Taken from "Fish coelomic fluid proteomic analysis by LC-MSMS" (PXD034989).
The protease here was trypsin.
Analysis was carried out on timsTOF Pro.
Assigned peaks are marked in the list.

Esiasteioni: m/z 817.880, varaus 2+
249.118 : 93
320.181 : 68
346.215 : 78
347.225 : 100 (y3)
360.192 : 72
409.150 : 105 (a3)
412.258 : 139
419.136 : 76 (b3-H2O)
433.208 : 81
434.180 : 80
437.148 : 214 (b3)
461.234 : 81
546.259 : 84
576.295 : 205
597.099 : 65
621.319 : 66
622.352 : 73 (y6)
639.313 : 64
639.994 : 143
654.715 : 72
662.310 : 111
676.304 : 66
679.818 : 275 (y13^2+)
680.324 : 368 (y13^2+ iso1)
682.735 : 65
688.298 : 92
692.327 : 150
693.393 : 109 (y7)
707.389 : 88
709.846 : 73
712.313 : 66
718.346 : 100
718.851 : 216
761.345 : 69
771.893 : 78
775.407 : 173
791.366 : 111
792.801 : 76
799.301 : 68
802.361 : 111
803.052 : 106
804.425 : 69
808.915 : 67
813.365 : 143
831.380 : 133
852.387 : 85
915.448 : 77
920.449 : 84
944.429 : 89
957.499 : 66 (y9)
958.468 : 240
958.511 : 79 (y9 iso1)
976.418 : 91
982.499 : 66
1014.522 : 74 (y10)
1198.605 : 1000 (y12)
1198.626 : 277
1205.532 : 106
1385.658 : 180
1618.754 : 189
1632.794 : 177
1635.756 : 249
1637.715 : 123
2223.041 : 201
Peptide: EFC[Carbamidomethyl]PSGTYAAGFSLK
How sure: firm
Next best: -
Chemical formula: C74H107N17O23S
Monoisotopic mass: 1633.7446 Da
Intensity explained: 30%
Backbone bonds with an ion: 7 of 14
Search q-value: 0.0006
Observed mass: 1633.745 Da